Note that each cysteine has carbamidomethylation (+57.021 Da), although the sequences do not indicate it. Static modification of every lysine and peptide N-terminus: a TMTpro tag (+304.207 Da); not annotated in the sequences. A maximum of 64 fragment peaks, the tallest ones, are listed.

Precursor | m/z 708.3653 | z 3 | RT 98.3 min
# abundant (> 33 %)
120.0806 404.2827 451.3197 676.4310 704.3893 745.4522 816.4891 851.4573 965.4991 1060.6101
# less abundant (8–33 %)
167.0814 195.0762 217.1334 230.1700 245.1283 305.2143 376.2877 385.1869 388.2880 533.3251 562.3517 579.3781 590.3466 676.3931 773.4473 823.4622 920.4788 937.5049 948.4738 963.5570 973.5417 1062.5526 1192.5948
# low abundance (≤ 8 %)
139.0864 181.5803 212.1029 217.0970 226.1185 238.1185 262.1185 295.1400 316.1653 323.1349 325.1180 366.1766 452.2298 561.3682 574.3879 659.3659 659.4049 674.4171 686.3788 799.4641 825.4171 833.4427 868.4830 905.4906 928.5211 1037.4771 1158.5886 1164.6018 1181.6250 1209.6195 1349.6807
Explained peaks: Imm-F (120.0806), int. NP (212.1029), int. PF-CO (217.1334), int. PQ (226.1185), int. PF (245.1283), int. NF (262.1185), cleaved tag (305.2143), int. PFA (316.1653), a1 (376.2877), b1 (404.2827), y1 (451.3197), b2 (533.3251), y2-H2O (561.3682), a3 (562.3517), y2 (579.3781), b3 (590.3466), y3-NH3 (659.4049), a4 (676.3931), y3 (676.4310), b4-H2O (686.3788), b4 (704.3893), y4-H3PO4 (745.4522), y5-H3PO4 (816.4891), a5 (823.4622), y4-H2O (825.4171), b5-H2O (833.4427), b5 (851.4573), a6 (937.5049), b6-NH3 (948.4738), y6-H3PO4 (963.5570), b6 (965.4991), y7-H3PO4 (1060.6101), b7 (1062.5526), y7 (1158.5886), a8 (1181.6250), b8-NH3 (1192.5948), b8 (1209.6195), b10-H3PO4 (1349.6807)
First choice: VEGNFNPFAS[Phospho]PQK
Chance of being right: 99%
Chemical formula: C81[13C]14H146N19[15N]4O29P | Calculated mass: 2122.0746 Da | Precursor error: -0.2 ppm | Backbone bonds with an ion: 11 of 12 | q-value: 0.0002 | From protein: Protein ILRUN (Ilrun, Q3TT38) | Protein positions: 206-218 | Taxon: Mus musculus | Measured neutral mass: 2122.074 Da | Stretches of unproven order: A9-S10

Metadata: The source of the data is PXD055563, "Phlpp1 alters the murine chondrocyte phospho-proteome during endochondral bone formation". The sample material stems from Mus musculus. Experimental condition: material: chondrocytes; extract: phosphopeptide enriched (Fe-NTA); fraction: 04. Proteins were digested with trypsin. Data acquired on Orbitrap Fusion Lumos.